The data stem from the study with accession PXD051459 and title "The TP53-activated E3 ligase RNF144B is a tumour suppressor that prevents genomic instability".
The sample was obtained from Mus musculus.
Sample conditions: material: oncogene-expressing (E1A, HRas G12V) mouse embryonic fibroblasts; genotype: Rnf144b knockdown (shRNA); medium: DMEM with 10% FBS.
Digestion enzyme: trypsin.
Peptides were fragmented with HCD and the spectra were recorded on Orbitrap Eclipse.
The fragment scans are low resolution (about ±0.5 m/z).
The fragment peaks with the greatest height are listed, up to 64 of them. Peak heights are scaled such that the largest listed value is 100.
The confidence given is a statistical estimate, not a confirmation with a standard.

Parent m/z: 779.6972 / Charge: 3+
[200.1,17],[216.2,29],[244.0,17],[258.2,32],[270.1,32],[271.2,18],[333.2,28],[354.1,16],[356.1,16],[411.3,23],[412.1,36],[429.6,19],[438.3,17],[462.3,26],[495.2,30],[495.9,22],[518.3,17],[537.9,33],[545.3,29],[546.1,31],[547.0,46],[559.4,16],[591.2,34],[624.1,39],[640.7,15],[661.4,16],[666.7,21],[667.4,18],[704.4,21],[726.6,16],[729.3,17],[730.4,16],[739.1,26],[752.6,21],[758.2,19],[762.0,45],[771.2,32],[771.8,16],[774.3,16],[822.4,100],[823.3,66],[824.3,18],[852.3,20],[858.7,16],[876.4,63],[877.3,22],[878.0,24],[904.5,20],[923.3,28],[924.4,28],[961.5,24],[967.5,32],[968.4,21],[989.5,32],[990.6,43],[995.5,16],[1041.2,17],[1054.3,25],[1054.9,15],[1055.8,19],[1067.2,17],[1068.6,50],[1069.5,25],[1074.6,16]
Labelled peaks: y7 = 822.4, y8 = 923.3, y8²⁺ = 462.3, y10²⁺ = 546.1, b4 = 545.3, b6 = 729.3, b7 = 876.4, b8 = 989.5, b8²⁺ = 495.2, b9²⁺ = 559.4, b10²⁺ = 624.1, b15-H2O²⁺ = 878.0, a8 = 961.5, y7+i = 823.3, b7+i = 877.3
Assignment: DRLC(+57.02)PSFLQEPATPC(+57.02)AFGDR (90%)
Mods: carbamidomethylation on C4 and carbamidomethylation on C15 | Formula: C100H153N29O32S2 | Intensity explained: 32% | Measured neutral mass: 2336.070 Da | Stretches of unproven order: D1-C4, P5-S6, P11-A12, P14-R20